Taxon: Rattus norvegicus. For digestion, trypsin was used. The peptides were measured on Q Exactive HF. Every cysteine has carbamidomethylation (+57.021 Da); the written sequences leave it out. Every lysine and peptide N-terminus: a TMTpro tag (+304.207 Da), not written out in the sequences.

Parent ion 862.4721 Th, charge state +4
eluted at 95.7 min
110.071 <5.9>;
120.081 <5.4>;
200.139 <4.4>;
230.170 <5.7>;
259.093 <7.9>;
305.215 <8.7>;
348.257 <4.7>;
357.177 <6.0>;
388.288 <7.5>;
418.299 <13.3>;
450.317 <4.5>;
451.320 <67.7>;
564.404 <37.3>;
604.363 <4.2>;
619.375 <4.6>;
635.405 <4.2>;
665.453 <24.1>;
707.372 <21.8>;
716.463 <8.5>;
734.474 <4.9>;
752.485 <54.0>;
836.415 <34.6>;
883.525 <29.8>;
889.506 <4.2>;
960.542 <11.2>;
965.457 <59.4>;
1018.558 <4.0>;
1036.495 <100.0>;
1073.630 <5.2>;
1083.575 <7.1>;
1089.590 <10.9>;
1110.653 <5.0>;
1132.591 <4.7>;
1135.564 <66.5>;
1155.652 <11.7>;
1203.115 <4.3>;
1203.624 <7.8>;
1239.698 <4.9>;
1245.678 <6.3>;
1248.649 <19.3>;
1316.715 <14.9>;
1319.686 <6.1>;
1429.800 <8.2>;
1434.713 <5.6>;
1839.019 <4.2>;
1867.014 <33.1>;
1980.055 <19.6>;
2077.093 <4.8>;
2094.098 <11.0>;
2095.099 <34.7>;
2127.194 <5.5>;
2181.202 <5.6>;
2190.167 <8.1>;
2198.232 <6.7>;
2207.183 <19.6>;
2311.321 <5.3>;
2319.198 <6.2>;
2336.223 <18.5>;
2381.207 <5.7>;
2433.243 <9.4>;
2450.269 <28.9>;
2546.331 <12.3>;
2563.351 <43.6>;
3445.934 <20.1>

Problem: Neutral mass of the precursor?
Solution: 3445.859 Da, where the mass equals 4 times (m/z − 1.00728).

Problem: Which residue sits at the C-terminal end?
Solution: K (lysine).

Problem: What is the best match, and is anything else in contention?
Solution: LCEEEAVIADKNNIENLMSTLK
ID confidence: confident

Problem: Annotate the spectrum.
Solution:
259.093: internal EE
305.215: whole tag
357.177: internal NIE
418.299: b1
451.320: y1
564.404: y2
619.375: internal ADK
665.453: y3
707.372: b3
734.474: y4-H2O
752.485: y4
836.415: b4
883.525: y5
965.457: b5
1036.495: b6
1110.653: y7
1135.564: b7
1239.698: y8
1248.649: b8
1319.686: b9
1434.713: b10
1839.019: a11
1867.014: b11
2077.093: b13-H2O
2095.099: b13
2190.167: b14-H2O
2319.198: b15-H2O
2433.243: b16-H2O
2546.331: b17-H2O

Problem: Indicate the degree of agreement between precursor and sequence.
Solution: Expected m/z 862.4727; deviation -0.7 ppm.

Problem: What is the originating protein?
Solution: Dystonin (Dst, A0A8I5ZQD4), residues 1372 to 1393.

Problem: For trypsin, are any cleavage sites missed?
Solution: No cut occurred after K11, so the count is 1.

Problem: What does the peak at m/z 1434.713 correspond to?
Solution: The m/z 1434.713 peak is b10, meaning the first 10 residues (LCEEEAVIAD), charge 1+.